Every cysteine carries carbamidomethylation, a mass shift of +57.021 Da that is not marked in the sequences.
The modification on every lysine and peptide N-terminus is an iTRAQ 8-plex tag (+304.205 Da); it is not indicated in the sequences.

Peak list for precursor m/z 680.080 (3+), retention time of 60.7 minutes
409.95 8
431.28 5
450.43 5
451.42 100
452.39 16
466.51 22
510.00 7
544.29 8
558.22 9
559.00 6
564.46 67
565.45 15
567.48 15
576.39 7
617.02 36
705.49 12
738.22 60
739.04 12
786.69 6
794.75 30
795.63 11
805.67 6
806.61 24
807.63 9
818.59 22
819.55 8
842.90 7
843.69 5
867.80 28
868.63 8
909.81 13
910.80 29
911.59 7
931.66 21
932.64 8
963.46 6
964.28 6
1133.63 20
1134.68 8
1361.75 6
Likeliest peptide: GTIEILSDVQ(+0.98)LIK, 0.98
PTMs: deamidation on Q10; Chemical formula: C78[13C]14H160N20[15N]2O28; Calculated mass: 2037.2183 Da; Cleavages seen: 10 of 12; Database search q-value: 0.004; From protein: Large ribosomal subunit protein uL10 (Rplp0, P19945); Protein positions: 150-162; Neutral mass: 2037.218 Da; Order taken from the database: G1-I3
Peaks accounted for: 409.95 (b5++), 451.42 (y1), 452.39 (y1 M+1), 466.51 (b6++), 510.00 (b7++), 564.46 (y2), 565.45 (y2 M+1), 567.48 (b8++), 576.39 (b3), 617.02 (b9++), 705.49 (b4), 738.22 (b11++), 794.75 (b12++), 806.61 (y4), 807.63 (y4 M+1), 818.59 (b5), 819.55 (b5 M+1), 931.66 (b6), 932.64 (b6 M+1), 1133.63 (b8), 1134.68 (b8 M+1), 1361.75 (b10)

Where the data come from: Species: Rattus rattus. Conditions of this sample: material: INS-1E insulinoma cells; strain: INS-1E. Proteolysis: trypsin. Data were collected with CID fragmentation on LTQ Orbitrap Velos. MS2 resolution: low (0.5 m/z tolerance).